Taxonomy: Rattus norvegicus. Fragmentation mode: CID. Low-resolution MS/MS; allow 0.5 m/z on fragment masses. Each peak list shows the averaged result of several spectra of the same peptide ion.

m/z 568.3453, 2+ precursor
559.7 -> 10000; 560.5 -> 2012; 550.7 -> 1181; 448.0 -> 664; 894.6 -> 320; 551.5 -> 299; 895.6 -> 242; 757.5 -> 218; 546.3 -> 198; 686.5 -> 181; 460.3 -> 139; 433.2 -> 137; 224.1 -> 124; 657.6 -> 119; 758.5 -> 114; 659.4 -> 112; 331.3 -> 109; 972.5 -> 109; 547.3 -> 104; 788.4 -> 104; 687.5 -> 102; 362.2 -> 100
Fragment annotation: 331.3 = y3 +ALK, 460.3 = y4 +E, 757.5 = y7 +ALL, 894.6 = y8 +H, 448.0 = y8^2+, 362.2 = b3-NH3, 559.7 = parent-H2O^2+, 758.5 = y7 M+1
Peptide: QLHALLEALK
How sure: 99%
Also possible: n/a
PTMs: none | Elemental formula: C52H90N14O14 | Matched intensity: 70% | Protein's organism: Rattus norvegicus | Order not shown by the fragments: Q1-L2, A4-L6, A8-K10